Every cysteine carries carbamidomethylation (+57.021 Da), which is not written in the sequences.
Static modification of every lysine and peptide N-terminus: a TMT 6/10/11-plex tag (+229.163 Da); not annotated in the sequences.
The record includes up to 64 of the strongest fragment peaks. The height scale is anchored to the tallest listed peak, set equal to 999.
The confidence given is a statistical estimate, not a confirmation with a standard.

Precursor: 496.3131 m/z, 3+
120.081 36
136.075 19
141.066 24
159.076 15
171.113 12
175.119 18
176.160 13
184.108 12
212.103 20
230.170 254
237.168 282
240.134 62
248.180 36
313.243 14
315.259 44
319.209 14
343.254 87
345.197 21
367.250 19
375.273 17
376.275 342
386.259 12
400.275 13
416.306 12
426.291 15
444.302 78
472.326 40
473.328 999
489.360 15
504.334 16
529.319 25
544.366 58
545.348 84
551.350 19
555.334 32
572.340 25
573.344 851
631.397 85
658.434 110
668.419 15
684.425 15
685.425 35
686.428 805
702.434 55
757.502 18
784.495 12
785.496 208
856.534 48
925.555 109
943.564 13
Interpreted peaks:
- 473.328: y2
- 573.344: b3
- 686.428: b4
- 376.275: y1
- 237.168: y2++
- 230.170: cleaved tag
- 785.496: b5
- 658.434: a4
- 925.555: b7-H2O
- 343.254: b1
- 631.397: y4
- 545.348: a3
- 444.302: b2
- 544.366: y3
- 702.434: y5
- 856.534: b6
- 315.259: a1
- 555.334: b3-H2O
- 141.066: int AS-H2O
- 757.502: a5
- 426.291: b2-H2O
- 668.419: b4-H2O
- 684.425: y5-H2O
- 159.076: int AS
- 943.564: b7
- 171.113: int VA
- 416.306: a2
Plausible peptides:
  LTEIVASAPK, 99%
Modifications: only the fixed ones | Formula: C62[13C]8H121N13[15N]2O19 | Calculated mass: 1485.9172 Da | Precursor mass error: +0.2 ppm | Bonds covered: 9 of 9 | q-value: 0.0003 | Organism: Homo sapiens | Measured neutral mass: 1485.917 Da | Order not fixed by the main ion series: none

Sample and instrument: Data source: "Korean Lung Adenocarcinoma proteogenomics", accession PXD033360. The sample is from Homo sapiens. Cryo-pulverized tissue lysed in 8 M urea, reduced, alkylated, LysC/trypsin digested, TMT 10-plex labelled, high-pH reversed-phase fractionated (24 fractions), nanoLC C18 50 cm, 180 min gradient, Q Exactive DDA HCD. Conditions of this sample: material: lung tissue; clinical group: never-smoker lung adenocarcinoma without EGFR or ALK alteration; extract: tryptic peptides, high-pH reversed-phase fraction, global proteome; fraction: 15. Digestion of the proteins employed trypsin. Fragmentation by HCD; spectra measured on Q Exactive.